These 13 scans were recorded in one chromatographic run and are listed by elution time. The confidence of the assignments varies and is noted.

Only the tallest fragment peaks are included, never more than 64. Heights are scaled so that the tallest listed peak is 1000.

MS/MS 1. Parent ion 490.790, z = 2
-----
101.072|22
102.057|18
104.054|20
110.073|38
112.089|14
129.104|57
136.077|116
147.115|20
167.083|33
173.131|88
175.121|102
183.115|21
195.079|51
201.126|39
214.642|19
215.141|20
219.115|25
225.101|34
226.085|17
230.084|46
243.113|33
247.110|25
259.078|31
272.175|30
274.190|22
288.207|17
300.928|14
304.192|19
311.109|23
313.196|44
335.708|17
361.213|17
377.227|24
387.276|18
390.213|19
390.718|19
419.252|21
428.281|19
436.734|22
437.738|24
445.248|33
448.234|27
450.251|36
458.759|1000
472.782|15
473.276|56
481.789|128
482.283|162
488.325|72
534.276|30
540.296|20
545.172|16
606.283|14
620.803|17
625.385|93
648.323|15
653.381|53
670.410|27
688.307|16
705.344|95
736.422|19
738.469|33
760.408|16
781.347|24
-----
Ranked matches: {"QNIHTIVR": "secure"}
Fragment matches:
a1+	101.072
immonium H	110.073
immonium R-NH3	112.089
y1+	175.121
b2-H2O+	225.101
b2-NH3+	226.085
b2+	243.113
y2+	274.190
y5-H2O++	304.192
y5++	313.196
y3+	387.276
precursor-H2O++	481.789
precursor-NH3++	482.283
y4+	488.325
y5+	625.385
y6+	738.469
Probable second peptide in the scan: EM[Oxidation]GNDMIR [z=2] - y2+ 288.207, y3+ 419.252, y4+ 534.276, y5+ 648.323, y6+ 705.344

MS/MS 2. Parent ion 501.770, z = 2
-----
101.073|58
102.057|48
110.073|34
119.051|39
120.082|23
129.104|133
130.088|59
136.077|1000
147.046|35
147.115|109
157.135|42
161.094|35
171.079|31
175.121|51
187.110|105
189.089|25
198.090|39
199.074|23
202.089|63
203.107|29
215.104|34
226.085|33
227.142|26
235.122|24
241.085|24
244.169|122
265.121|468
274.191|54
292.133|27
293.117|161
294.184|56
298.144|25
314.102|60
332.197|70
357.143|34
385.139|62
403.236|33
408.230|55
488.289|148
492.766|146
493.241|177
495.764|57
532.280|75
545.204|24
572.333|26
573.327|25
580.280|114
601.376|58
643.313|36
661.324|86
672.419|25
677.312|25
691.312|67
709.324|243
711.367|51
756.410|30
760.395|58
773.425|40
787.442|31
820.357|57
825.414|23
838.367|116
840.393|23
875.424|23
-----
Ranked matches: {"QSDALGVGQK": "secure"}
Fragment matches:
a1+	101.073
y1-H2O+	129.104
y1-NH3+	130.088
y1+	147.115
b2-H2O+	198.090
b2-NH3+	199.074
b3-NH3+	314.102
y3+	332.197
b4-NH3+	385.139
y5+	488.289
precursor-H2O++	492.766
y6+	601.376
y7+	672.419
y8+	787.442

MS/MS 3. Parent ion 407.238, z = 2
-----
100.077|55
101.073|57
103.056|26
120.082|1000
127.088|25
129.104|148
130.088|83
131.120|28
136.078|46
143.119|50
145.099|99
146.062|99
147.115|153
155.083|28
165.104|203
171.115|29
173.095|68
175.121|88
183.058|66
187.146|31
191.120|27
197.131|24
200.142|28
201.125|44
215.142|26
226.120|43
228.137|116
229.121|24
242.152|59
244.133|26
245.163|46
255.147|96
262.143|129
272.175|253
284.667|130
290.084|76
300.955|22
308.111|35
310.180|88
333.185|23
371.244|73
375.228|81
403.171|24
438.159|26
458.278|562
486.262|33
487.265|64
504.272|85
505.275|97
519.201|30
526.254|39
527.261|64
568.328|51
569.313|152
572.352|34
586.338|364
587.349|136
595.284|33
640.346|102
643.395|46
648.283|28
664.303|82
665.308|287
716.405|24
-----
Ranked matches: {"GGLQSVPR": "secure"}
Fragment matches:
immonium Q	101.073
y1+	175.121
a3+	200.142
b3+	228.137
y2-NH3+	255.147
y2+	272.175
y5-H2O++	284.667
y3+	371.244
y4+	458.278
y5-H2O+	568.328
y5-NH3+	569.313
y5+	586.338

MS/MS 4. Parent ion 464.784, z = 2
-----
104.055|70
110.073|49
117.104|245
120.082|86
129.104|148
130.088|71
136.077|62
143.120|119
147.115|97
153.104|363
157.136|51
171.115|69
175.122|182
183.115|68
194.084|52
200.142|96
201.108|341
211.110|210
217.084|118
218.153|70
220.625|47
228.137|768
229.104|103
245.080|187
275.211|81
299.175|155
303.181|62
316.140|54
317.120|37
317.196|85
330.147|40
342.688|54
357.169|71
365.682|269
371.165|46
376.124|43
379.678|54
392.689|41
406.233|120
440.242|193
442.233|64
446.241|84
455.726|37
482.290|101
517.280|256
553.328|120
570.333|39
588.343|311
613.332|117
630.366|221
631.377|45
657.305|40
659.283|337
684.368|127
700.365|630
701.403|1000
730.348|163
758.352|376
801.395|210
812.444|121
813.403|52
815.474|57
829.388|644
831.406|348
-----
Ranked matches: {"LNLPTDKK": "probable"}
Fragment matches:
y1-H2O+	129.104
y1-NH3+	130.088
y1+	147.115
a2+	200.142
b2-NH3+	211.110
b2+	228.137
y2+	275.211
y5-H2O+	570.333
y5+	588.343
y7+	815.474
Probable second peptide in the scan: VQALAEAAR [z=2] - y1+ 175.122, b3+ 299.175, y3+ 317.196, y4+ 446.241, y5+ 517.280, y6+ 630.366, y7+ 701.403

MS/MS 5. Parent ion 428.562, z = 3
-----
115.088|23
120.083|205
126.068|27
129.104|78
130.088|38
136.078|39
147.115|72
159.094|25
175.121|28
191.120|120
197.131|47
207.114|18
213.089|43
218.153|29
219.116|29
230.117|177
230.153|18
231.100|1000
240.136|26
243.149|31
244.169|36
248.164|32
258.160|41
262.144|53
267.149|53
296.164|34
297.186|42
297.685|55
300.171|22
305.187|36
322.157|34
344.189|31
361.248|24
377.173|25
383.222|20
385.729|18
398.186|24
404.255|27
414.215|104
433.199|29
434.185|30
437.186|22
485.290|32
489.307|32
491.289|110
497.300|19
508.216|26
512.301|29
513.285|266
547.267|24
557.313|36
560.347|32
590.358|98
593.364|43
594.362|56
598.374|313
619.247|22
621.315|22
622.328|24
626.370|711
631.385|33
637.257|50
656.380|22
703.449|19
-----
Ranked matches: {"QANHIVALDM[Oxidation]R": "favoured"}
Fragment matches:
y1+	175.121
y2+	322.157
b4-H2O+	433.199
b4-NH3+	434.185
y3+	437.186
b5-NH3+	547.267

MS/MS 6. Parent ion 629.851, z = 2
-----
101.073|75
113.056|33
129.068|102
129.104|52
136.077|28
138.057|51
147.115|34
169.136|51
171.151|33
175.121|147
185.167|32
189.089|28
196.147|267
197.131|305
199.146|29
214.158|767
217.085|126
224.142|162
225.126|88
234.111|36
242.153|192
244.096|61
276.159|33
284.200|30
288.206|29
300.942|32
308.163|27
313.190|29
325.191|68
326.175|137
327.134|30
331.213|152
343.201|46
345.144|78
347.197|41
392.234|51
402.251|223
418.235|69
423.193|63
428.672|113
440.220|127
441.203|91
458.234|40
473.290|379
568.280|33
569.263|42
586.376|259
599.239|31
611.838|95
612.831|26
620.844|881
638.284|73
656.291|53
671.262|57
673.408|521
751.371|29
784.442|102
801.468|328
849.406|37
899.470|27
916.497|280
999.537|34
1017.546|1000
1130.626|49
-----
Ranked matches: {"QITDQSLAAGVR": "secure"}
Fragment matches:
a1+	101.073
int AG	129.068
y1+	175.121
int TD-CO	189.089
a2+	214.158
int TD	217.085
b2-H2O+	224.142
b2-NH3+	225.126
b2+	242.153
int DQ	244.096
int LAAG	313.190
b3-H2O+	325.191
b3-NH3+	326.175
int TDQ-H2O	327.134
y3+	331.213
b3+	343.201
int TDQ	345.144
y8-H2O++	392.234
y4+	402.251
b4-H2O+	440.220
b4-NH3+	441.203
b4+	458.234
y5+	473.290
b5-H2O+	568.280
b5-NH3+	569.263
y6+	586.376
precursor-H2O++	620.844
b6-NH3+	656.291
y7+	673.408
y8-NH3+	784.442
y8+	801.468
y9-NH3+	899.470
y9+	916.497
y10-H2O+	999.537
y10+	1017.546
y11+	1130.626

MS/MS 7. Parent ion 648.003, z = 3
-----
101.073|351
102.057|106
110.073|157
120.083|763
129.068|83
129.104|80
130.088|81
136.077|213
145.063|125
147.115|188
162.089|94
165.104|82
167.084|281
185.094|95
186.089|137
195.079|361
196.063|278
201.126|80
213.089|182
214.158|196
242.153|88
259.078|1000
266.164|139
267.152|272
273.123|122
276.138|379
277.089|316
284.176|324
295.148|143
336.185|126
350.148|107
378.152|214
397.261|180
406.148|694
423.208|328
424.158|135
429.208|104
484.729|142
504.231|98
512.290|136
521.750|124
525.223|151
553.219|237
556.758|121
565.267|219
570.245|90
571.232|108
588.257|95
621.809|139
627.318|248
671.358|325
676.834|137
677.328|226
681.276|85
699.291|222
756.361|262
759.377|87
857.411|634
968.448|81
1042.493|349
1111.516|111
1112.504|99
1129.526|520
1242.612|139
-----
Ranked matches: {"KIYEQLGFEYPENGVR": "uncertain"}
Fragment matches:
immonium E	102.057
immonium F	120.083
immonium Y	136.077
b10-H2O++	627.318
y6+	671.358

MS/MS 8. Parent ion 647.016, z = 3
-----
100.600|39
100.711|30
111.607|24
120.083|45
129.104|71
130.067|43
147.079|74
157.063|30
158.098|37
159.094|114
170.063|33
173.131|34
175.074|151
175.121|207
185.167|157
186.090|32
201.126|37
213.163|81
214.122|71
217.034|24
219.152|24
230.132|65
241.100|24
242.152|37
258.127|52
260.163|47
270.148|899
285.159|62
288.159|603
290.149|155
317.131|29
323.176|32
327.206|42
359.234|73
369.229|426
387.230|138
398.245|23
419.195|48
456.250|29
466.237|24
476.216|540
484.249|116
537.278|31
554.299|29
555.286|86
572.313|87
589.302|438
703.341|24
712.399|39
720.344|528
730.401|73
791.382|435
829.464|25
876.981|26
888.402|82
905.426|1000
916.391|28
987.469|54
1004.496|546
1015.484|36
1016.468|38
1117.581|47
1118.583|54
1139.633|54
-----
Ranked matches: {"WAEDGLKPNVVFVDPPR": "probable"}
Fragment matches:
immonium F	120.083
immonium W	159.094
y1+	175.121
a2+	230.132
b2+	258.127
y3+	369.229
y4+	484.249
y6+	730.401
y7+	829.464
y16++	876.981
y10+	1139.633
Probable second peptide in the scan: SSIVNAMLGEDR [z=2] - b2+ 175.074, b3+ 288.159, y2+ 290.149, b4+ 387.230, y3+ 419.195, y4+ 476.216, b6+ 572.313, y5+ 589.302, y6+ 720.344, y7+ 791.382, y8+ 905.426, y9+ 1004.496, y10+ 1117.581

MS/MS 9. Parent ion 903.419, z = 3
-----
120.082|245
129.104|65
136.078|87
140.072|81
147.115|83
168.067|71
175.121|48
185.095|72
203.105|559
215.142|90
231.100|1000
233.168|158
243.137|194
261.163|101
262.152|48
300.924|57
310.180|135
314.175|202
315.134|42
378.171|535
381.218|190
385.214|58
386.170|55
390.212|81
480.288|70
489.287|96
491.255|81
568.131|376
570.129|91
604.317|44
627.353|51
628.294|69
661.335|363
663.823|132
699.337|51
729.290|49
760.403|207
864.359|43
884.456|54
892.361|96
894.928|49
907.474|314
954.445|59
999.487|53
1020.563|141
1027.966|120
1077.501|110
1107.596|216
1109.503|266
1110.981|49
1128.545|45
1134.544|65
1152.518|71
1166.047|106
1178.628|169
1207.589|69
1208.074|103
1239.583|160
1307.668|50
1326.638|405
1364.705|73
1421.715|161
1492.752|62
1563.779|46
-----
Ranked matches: {"TEFLYM[Oxidation]ESDHLPTEDEQFVAYK": "secure"}
Fragment matches:
immonium F	120.082
y1-H2O+	129.104
immonium Y	136.078
y1+	147.115
a2+	203.105
b2+	231.100
int FL-CO	233.168
int FL	261.163
y2+	310.180
b3+	378.171
y3+	381.218
y4+	480.288
b4+	491.255
y5+	627.353
y11++	663.823
y7+	884.456
y16++	954.445
y8+	999.487
y17++	1027.966
y18-CH4SO++	1077.501
y18++	1109.503
y9+	1128.545
y19++	1166.047
y20++	1239.583
y11+	1326.638
y12-H2O+	1421.715
Probable second peptide in the scan: IEAAGGEASLFVGDVQSR [z=2] - y1+ 175.121, b2+ 243.137, y2+ 262.152, b3+ 314.175, b4+ 385.214, y3+ 390.212, y4+ 489.287, y6+ 661.335, b8+ 699.337, y7+ 760.403, y8+ 907.474, y9+ 1020.563, y10+ 1107.596, y11+ 1178.628, y12+ 1307.668, y13+ 1364.705, y15+ 1492.752

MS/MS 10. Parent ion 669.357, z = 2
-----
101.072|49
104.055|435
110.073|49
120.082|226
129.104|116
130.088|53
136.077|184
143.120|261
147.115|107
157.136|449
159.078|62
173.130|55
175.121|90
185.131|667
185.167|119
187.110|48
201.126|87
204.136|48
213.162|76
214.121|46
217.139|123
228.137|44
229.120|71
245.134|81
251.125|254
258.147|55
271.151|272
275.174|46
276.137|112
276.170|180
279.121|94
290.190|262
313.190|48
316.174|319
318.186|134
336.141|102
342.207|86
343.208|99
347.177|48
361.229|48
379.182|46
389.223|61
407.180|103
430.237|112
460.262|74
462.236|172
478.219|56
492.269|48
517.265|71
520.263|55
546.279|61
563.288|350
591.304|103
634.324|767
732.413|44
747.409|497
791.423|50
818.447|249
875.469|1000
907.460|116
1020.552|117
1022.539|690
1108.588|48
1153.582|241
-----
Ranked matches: {"ALMFGAIATGETR": "secure"}
Fragment matches:
immonium M	104.055
immonium F	120.082
a2+	157.136
int TG	159.078
y1+	175.121
b2+	185.131
int LM-CO	217.139
int LM	245.134
int MF-CO	251.125
int FGA	276.137
y2+	276.170
int MF	279.121
int GAIA	313.190
b3+	316.174
int MFG	336.141
int FGAI	389.223
int MFGA	407.180
y4+	462.236
a5+	492.269
b5+	520.263
y5+	563.288
b6+	591.304
y6+	634.324
y7+	747.409
y8+	818.447
y9+	875.469
y10+	1022.539
y11+	1153.582

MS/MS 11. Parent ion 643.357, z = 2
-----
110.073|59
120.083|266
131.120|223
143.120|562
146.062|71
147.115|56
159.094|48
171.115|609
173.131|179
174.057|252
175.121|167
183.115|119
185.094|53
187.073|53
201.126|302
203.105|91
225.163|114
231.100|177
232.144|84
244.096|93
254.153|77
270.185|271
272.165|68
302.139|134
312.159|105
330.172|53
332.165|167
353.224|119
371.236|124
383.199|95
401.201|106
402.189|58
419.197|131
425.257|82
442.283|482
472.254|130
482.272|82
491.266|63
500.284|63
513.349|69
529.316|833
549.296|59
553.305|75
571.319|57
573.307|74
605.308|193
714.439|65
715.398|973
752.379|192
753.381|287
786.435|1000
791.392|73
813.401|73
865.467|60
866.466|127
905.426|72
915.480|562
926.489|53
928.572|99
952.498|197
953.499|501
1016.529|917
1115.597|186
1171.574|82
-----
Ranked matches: {"GIVTEAWSPLGR": "secure"}
Fragment matches:
a2+	143.120
immonium W	159.094
b2+	171.115
int VT-CO	173.131
y1+	175.121
int VT-H2O	183.115
int SP	185.094
int VT	201.126
int TE-CO	203.105
int TE	231.100
y2+	232.144
b3+	270.185
int TEA	302.139
int VTE-H2O	312.159
int VTE	330.172
b4-H2O+	353.224
b4+	371.236
y4-NH3+	425.257
y4+	442.283
b5-H2O+	482.272
y5+	529.316
y10-H2O++	549.296
b6-H2O+	553.305
b6+	571.319
y6+	715.398
y7+	786.435
y8+	915.480
y9+	1016.529
y10+	1115.597
Probable second peptide in the scan: QFSHLEAIVNSMTPAER [z=3] - y4+ 472.254, y5+ 573.307, b7+ 813.401, y8+ 905.426, b8+ 926.489

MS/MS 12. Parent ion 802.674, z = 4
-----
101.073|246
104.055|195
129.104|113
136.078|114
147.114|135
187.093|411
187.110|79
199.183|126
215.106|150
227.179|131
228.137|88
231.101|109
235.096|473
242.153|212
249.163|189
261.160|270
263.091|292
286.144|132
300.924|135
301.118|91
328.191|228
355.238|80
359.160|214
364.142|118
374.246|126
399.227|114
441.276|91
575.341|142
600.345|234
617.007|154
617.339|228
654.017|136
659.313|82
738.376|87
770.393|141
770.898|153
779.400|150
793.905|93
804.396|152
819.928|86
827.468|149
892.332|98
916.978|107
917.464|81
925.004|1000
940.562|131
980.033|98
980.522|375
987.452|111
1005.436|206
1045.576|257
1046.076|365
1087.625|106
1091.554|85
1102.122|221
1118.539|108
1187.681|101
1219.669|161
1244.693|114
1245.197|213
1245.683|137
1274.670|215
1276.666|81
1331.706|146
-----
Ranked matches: {"MMTEQVDGIILQPLVHQPDHYQFLINK": "probable"}
Fragment matches:
immonium Q	101.073
immonium M	104.055
y1-H2O+	129.104
immonium Y	136.078
y1+	147.114
int VD-CO	187.110
int II-CO	199.183
int VD	215.106
int II	227.179
int QV	228.137
int TE	231.101
a2+	235.096
int LQ	242.153
y2+	261.160
b2+	263.091
int DGI	286.144
int ILQ	355.238
int TEQ	359.160
b3+	364.142
y3+	374.246
int DGII	399.227
int PLVHQ	575.341
y15+++	617.007
y15+++ iso1	617.339
y12++	770.393
y12++ iso1	770.898
y13++	819.928
y15++	925.004
y16-H2O++	980.033
y16-NH3++	980.522
b9-H2O+	987.452
b9+	1005.436
y17++	1045.576
y17++ iso1	1046.076
y18++	1102.122
b10+	1118.539
y21++	1244.693
y21++ iso1	1245.197
y10+	1274.670

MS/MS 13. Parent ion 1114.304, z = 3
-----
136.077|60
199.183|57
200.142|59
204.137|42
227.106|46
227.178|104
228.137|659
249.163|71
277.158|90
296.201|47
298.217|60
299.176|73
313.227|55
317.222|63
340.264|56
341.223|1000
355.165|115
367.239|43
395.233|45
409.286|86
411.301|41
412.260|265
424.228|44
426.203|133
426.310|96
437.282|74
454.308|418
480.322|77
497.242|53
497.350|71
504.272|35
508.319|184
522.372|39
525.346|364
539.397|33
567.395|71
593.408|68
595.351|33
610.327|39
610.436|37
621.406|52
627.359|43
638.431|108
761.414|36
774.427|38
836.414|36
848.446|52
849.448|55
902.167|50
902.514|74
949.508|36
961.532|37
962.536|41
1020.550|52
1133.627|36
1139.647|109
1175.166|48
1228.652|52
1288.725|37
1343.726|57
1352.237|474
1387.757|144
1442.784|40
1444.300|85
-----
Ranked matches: {"INLILAPEQAPAELLALQTLNPDKFFYLGK": "probable"}
Fragment matches:
immonium Y	136.077
int LI-CO	199.183
a2+	200.142
y2+	204.137
int PE	227.106
int LI	227.178
b2+	228.137
int YL-CO	249.163
int YL	277.158
int ILA	298.217
a3+	313.227
y3+	317.222
int LIL	340.264
b3+	341.223
int PEQ	355.165
int LILA	411.301
int FYL	424.228
int APEQ	426.203
a4+	426.310
b4-NH3+	437.282
b4+	454.308
a5+	539.397
b5+	567.395
int PAELLA	595.351
y5-NH3+	610.327
a6+	610.436
b6-NH3+	621.406
y5+	627.359
b6+	638.431
y6+	774.427
y20++	1139.647
y21++	1175.166
y10+	1228.652
b13-NH3+	1343.726
y24++	1352.237
y25++	1387.757
y12+	1442.784
y26++	1444.300

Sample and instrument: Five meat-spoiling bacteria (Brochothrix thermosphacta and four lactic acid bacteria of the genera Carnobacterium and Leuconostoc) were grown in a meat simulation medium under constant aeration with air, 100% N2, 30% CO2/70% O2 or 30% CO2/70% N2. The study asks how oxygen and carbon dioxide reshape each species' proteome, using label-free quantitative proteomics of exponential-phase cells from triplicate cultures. Digestion enzyme: trypsin. The measurements used Q Exactive HF-X as the mass spectrometer and HCD for fragmentation.